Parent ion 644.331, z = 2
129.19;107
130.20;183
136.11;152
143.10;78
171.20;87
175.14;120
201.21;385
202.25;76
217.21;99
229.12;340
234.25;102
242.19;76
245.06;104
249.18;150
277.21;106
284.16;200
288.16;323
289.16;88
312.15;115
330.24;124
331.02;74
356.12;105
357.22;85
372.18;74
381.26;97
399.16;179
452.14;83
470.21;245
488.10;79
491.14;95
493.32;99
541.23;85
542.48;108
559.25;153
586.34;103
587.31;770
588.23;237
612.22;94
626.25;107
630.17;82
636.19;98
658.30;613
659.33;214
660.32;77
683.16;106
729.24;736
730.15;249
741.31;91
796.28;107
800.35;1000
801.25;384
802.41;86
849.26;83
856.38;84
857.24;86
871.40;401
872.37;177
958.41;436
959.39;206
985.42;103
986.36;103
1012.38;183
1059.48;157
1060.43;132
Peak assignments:
175.14 y1 +R
288.16 y2 +L
587.31 y5 +PSD
658.30 y6 +A
729.24 y7 +A
800.35 y8 +A
871.40 y9 +A
958.41 y10 +S
1059.48 y11 +T
229.12 b2 +DL
488.10 b5 +TSA
559.25 b6 +A
630.17 b7 +A
312.15 b3-H2O
399.16 b4-H2O
470.21 b5-H2O
541.23 b6-H2O
612.22 b7-H2O
201.21 a2
588.23 y5 13C
659.33 y6 13C
730.15 y7 13C
801.25 y8 13C
872.37 y9 13C
959.39 y10 13C
1060.43 y11 13C
Candidate: DLTSAAAAPSDLR
Est. probability: 99%
Alternatives: none found
Modifications: none; Monoisotopic mass: 1286.6466 Da; Matched intensity: 67%; Precursor neutral mass: 1286.647 Da

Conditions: Sample from Sus scrofa domesticus. Proteins were cut into peptides with trypsin. Mass spectrometer Orbitrap Fusion Lumos, fragmentation HCD. MS2 resolution: low (0.5 m/z tolerance).